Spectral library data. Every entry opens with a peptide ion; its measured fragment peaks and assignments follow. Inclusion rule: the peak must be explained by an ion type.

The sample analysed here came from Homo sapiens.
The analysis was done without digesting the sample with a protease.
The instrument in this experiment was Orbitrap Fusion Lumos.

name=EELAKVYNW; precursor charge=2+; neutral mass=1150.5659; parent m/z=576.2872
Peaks
#1 136.076=237 [Imm-Y]
#2 159.091=941 [Imm-W]
#3 205.097=643 [y1]
#4 231.097=455 [a2]
#5 241.081=521 [b2-18]
#6 259.092=514 [b2]
#7 302.113=292 [y2-17]
#8 319.139=355 [y2]
#9 354.165=425 [b3-18]
#10 652.365=608 [b6-18]
#11 692.340=240 [y5-17]
#12 709.366=497 [y5]
#13 763.376=384 [y6-17]
#14 780.402=999 [y6]
#15 815.427=406 [b7-18]
#16 833.438=199 [b7]
#17 876.455=327 [y7-17]
#18 893.486=660 [y7]
#19 929.471=289 [b8-18]
#20 930.458=542 [b8-17]
Estimated probability: 0.90

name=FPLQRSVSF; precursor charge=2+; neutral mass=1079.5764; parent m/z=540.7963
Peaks
#1 120.081=146 [Imm-F]
#2 166.086=80 [y1]
#3 183.149=26 [internal-PL-28]
#4 211.144=17 [internal-PL]
#5 217.133=79 [a2]
#6 245.128=69 [b2]
#7 253.117=119 [y2]
#8 358.212=17 [b3]
#9 595.318=56 [y5]
#10 681.403=107 [internal-PLQRSV]
#11 705.369=13 [y6-18]
#12 723.377=192 [y6]
#13 729.402=47 [b6]
#14 800.475=111 [a7]
#15 810.459=24 [b7-18]
#16 828.472=150 [b7]
#17 836.461=441 [y7]
#18 897.490=35 [b8-18]
#19 915.503=152 [b8]
#20 933.513=999 [y8]
#21 1080.581=591 [precursor]
Estimated probability: 0.99

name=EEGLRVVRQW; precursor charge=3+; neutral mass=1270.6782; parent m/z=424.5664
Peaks
#1 159.091=43 [Imm-W]
#2 205.097=25 [y1]
#3 241.081=65 [b2-18]
#4 472.229=22 [y3-17]
#5 489.255=74 [y3]
#6 567.288=68 [b5-18]
#7 588.324=81 [y4]
#8 687.392=47 [y5]
#9 826.466=53 [y6-17]
#10 843.492=134 [y6]
#11 921.524=48 [b8-18]
#12 956.572=74 [y7]
#13 996.571=103 [y8-17]
#14 1013.598=999 [y8]
#15 1049.575=29 [b9-18]
#16 1124.628=141 [y9-18]
#17 1142.640=135 [y9]
Estimated probability: 0.99

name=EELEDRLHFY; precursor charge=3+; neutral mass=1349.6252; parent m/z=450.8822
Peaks
#1 110.071=102 [Imm-H]
#2 120.081=512 [Imm-F]
#3 136.076=158 [Imm-Y]
#4 182.081=103 [y1]
#5 231.097=65 [a2]
#6 241.081=163 [b2-18]
#7 329.149=327 [y2]
#8 522.277=142 [internal-DRLH]
#9 850.420=519 [y6]
#10 961.451=361 [y7-18]
#11 979.456=999 [y7]
#12 1092.544=949 [y8]
#13 1203.573=212 [y9-18]
Estimated probability: 0.99